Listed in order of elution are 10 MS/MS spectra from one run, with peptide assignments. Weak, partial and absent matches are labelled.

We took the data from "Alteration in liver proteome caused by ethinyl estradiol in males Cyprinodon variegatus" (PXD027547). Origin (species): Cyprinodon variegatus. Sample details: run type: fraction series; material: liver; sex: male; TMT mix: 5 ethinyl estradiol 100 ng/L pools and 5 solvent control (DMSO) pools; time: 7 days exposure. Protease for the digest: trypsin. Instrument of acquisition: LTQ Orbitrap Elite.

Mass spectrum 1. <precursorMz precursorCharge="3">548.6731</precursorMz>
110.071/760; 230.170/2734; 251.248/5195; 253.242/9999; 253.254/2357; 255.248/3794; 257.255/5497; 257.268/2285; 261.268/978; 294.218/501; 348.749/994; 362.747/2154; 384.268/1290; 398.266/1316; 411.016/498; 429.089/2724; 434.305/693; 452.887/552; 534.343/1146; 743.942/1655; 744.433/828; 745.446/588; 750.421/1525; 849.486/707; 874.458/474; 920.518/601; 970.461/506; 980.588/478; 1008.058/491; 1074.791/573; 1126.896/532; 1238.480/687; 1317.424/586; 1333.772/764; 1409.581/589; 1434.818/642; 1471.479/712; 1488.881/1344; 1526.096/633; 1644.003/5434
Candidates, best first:
  [TMT6plex]-K[TMT6plex]HAVSEGTK[TMT6plex] - 75%
Measured neutral mass: 1642.997 Da
Fragment annotation: precursor+ at 1644.003, tag ion at 230.170, b2++ at 362.747, y5+ at 750.421, b3++ at 398.266, y3+ at 534.343, H immonium at 110.071, y6+ at 849.486, y7+ at 920.518, b1++ at 294.218

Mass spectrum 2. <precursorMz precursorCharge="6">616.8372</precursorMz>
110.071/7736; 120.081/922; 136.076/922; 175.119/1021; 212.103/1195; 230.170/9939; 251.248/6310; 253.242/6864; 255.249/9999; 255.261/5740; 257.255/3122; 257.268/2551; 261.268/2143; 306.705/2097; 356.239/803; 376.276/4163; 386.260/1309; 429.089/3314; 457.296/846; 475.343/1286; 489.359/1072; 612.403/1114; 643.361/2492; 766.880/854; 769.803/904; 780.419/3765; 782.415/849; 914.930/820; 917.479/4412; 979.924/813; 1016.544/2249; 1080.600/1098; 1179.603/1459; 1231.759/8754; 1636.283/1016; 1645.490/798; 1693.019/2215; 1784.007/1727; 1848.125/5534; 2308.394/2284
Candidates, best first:
  [TMT6plex]-ALNDHHVYLEGTLLK[TMT6plex]PNMVTAGHSC[Carbamidomethyl]TK[TMT6plex] selected as M+2 - 45%
  [TMT6plex]-ALNDHHVYLEGTLLK[TMT6plex]PN[Deamidated]MVTAGHSC[Carbamidomethyl]TK[TMT6plex] selected as M+1 - 15%
The 1 Da shift has two readings: isotope or deamidation.
Measured neutral mass: 3694.980 Da (M+2 peak)
Fragment annotation, assuming the first: tag ion at 230.170, H immonium at 110.071, b6+ at 917.479, y1+ at 376.276, b5+ at 780.419, b4+ at 643.361, b7+ at 1016.544, b8+ at 1179.603, Y immonium at 136.076

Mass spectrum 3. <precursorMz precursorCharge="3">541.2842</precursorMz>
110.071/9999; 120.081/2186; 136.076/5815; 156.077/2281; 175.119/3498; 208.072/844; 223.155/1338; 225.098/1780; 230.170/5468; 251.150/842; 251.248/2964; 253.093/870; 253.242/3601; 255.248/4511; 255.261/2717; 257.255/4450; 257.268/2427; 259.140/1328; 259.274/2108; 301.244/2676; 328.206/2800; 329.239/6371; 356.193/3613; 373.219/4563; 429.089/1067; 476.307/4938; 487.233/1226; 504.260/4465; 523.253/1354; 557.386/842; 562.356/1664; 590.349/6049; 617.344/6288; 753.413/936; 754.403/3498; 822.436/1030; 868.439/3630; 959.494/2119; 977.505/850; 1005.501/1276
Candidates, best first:
  [TMT6plex]-VFNYN[Deamidated]HLMPTR - 99%
Precursor error: +1.4 ppm
Measured neutral mass: 1620.831 Da
Fragment annotation: H immonium at 110.071, b1+ at 329.239, y5+ at 617.344, b3+ at 590.349, Y immonium at 136.076, tag ion at 230.170, b2+ at 476.307, y3+ at 373.219, y4+ at 504.260, b5+ at 868.439, y3-NH3+ at 356.193, y1+ at 175.119, y6+ at 754.403, a1+ at 301.244, F immonium at 120.081, internal N[Deamidated]H-CO at 225.098, a3+ at 562.356, internal HL-CO at 223.155, y2-NH3+ at 259.140, b6+ at 1005.501, y4-NH3+ at 487.233, b4+ at 753.413, internal N[Deamidated]H at 253.093, a6+ at 977.505, internal HL at 251.150

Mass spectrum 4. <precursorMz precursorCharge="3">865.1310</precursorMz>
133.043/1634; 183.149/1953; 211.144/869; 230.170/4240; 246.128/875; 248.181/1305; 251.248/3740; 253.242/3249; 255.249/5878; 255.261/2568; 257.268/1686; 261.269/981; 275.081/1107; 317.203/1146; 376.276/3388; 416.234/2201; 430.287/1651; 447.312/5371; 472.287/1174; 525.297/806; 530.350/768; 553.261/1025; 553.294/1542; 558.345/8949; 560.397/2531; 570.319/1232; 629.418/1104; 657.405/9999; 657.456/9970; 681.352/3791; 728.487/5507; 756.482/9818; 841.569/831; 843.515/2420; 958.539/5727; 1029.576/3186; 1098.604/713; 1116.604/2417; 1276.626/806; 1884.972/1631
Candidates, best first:
  [TMT6plex]-SLQVVSN[Deamidated]ASC[Carbamidomethyl]TTNC[Carbamidomethyl]LAPLAK[TMT6plex] - 99%
Precursor error: +2.1 ppm
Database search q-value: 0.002
Measured neutral mass: 2592.371 Da
Fragment annotation: y4+ at 657.456, b5+ at 756.482, b3+ at 558.345, b7+ at 958.539, y5+ at 728.487, y2+ at 447.312, tag ion at 230.170, y1+ at 376.276, b8+ at 1029.576, y3+ at 560.397, b6+ at 843.515, b9+ at 1116.604, internal PL-CO at 183.149, b2+ at 430.287, C(cam) immonium at 133.043, b1+ at 317.203, internal NC[Carbamidomethyl] at 275.081, internal PL at 211.144, y6+ at 841.569, a3+ at 530.350, b9-H2O+ at 1098.604

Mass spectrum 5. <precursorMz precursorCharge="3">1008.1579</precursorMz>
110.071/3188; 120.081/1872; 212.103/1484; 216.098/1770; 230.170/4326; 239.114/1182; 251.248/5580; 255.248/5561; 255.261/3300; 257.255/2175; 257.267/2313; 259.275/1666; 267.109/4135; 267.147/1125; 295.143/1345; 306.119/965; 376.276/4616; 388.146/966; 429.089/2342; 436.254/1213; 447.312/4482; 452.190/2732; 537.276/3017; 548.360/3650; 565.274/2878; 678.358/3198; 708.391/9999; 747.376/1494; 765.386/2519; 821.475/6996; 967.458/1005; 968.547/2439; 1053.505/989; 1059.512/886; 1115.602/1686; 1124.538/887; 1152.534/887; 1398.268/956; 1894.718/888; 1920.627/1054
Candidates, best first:
  HEGAGILSMANAGPNTNGSQFFIC[Carbamidomethyl]TAK[TMT6plex] - 90%
Precursor error: -4.0 ppm
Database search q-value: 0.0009
Measured neutral mass: 3021.452 Da
Fragment annotation: y4+ at 708.391, y5+ at 821.475, y1+ at 376.276, y2+ at 447.312, tag ion at 230.170, b2+ at 267.109, y3+ at 548.360, b7+ at 678.358, H immonium at 110.071, a6+ at 537.276, b6+ at 565.274, b5+ at 452.190, b8+ at 765.386, y6+ at 968.547, F immonium at 120.081, internal NT at 216.098, y7+ at 1115.602, b8-H2O+ at 747.376, internal PN at 212.103, internal FF at 295.143, a2+ at 239.114, internal FF-CO at 267.147, b10+ at 967.458, b3-H2O+ at 306.119, b12+ at 1152.534

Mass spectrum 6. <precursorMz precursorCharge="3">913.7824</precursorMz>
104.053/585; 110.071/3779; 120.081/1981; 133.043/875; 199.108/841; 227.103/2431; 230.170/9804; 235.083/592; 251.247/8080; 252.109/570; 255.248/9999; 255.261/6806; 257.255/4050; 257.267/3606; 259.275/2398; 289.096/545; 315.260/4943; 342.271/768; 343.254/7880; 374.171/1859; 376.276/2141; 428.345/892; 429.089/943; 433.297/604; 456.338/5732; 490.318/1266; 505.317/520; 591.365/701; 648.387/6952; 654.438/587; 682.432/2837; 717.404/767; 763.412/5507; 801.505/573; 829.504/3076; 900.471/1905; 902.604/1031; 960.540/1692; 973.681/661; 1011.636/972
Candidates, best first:
  [TMT6plex]-IIPEFMC[Carbamidomethyl]QGGDFTNHN[Deamidated]GTGGK[TMT6plex] - 90%
Precursor error: +2.0 ppm
Measured neutral mass: 2738.325 Da
Fragment annotation: tag ion at 230.170, b1+ at 343.254, y5+ at 648.387, b2+ at 456.338, y6+ at 763.412, a1+ at 315.260, H immonium at 110.071, b5+ at 829.504, b4+ at 682.432, internal PE at 227.103, y1+ at 376.276, F immonium at 120.081, y7+ at 900.471, internal PEF at 374.171, b6+ at 960.540, y3+ at 490.318, a2+ at 428.345, C(cam) immonium at 133.043, internal PE-CO at 199.108, y4+ at 591.365, y2+ at 433.297, a4+ at 654.438, M immonium at 104.053, a5+ at 801.505, internal NH at 252.109, internal C[Carbamidomethyl]Q at 289.096

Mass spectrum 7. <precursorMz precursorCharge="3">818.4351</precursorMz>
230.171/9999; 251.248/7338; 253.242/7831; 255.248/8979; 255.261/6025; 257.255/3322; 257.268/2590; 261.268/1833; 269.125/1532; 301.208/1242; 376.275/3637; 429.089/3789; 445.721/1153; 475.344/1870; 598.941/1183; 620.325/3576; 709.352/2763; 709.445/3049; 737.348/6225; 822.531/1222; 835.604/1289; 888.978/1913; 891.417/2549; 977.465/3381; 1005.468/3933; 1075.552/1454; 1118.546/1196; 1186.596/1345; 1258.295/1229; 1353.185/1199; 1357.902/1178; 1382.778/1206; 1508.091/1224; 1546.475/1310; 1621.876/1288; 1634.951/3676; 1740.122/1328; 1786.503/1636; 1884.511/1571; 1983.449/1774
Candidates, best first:
  [TMT6plex]-AFC[Carbamidomethyl]EPGNIQNN[Deamidated]GVLSFVK[TMT6plex] - 65%
  [TMT6plex]-AFC[Carbamidomethyl]EPGNIQN[Deamidated]NGVLSFVK[TMT6plex] - 20%
Measured neutral mass: 2452.283 Da
Fragment annotation, assuming the first: tag ion at 230.171, b4+ at 737.348, b7+ at 1005.468, y1+ at 376.275, a7+ at 977.465, y4+ at 709.445, a4+ at 709.352, b6+ at 891.417, y2+ at 475.344, internal PGN at 269.125, b1+ at 301.208, y5+ at 822.531, b8+ at 1118.546

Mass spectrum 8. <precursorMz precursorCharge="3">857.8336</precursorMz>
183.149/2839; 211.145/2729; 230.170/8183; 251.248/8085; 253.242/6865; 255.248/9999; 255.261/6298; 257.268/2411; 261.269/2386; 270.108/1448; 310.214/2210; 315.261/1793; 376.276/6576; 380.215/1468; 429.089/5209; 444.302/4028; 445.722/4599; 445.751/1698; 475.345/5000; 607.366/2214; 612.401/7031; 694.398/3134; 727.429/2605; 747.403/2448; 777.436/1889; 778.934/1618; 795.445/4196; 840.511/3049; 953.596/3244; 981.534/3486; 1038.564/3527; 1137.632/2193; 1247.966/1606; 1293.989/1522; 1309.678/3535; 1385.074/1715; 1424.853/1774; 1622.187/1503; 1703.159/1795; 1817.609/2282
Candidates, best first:
  [TMT6plex]-LTYSTVSGVN[Deamidated]GPLVILDHVK[TMT6plex] - 90%
Precursor error: +2.5 ppm
Measured neutral mass: 2570.479 Da
Fragment annotation: tag ion at 230.170, y3+ at 612.401, y1+ at 376.276, y2+ at 475.345, b5+ at 795.445, b2+ at 444.302, b11+ at 1309.678, b8+ at 1038.564, b7+ at 981.534, y6+ at 953.596, b4+ at 694.398, y5+ at 840.511, internal PL-CO at 183.149, internal PL at 211.145, y4+ at 727.429, b3+ at 607.366, internal PLV at 310.214, b9+ at 1137.632, b5-H2O+ at 777.436, a1+ at 315.261, internal N[Deamidated]GP at 270.108

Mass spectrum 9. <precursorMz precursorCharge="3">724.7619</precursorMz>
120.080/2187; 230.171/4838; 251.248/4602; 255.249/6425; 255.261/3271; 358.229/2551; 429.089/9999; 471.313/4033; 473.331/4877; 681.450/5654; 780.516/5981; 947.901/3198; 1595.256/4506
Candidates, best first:
  [TMT6plex]-QLPLVIEFTEQTAPK[TMT6plex] - 90%
Precursor error: +1.4 ppm
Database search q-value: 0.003
Measured neutral mass: 2171.264 Da
Peptide ends: one end was not made by the enzyme
Fragment annotation: b5+ at 780.516, b4+ at 681.450, y2+ at 473.331, tag ion at 230.171, b2+ at 471.313, b1+ at 358.229, F immonium at 120.080

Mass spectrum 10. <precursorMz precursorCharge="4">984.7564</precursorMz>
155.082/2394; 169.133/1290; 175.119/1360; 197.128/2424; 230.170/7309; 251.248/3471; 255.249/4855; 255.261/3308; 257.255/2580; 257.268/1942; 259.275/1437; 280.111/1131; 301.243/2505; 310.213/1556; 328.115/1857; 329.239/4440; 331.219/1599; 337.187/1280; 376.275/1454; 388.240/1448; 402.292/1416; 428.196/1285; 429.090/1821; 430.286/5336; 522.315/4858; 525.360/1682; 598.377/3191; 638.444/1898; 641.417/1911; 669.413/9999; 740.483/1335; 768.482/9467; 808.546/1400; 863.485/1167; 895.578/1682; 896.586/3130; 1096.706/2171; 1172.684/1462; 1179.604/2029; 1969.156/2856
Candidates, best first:
  [TMT6plex]-TVPAAVPGIC[Carbamidomethyl]FLSGGQSEEEASLNLNAMNQVPLHR - 90%
Precursor error: +2.3 ppm
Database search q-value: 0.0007
Measured neutral mass: 3934.996 Da
Fragment annotation: b5+ at 669.413, b6+ at 768.482, tag ion at 230.170, b2+ at 430.286, y4+ at 522.315, b4+ at 598.377, y10+ at 1179.604, a5+ at 641.417, b1+ at 331.219, internal VPL at 310.213, a2+ at 402.292, y1+ at 175.119, a6+ at 740.483, internal PGIC[Carbamidomethyl] at 428.196, y7+ at 863.485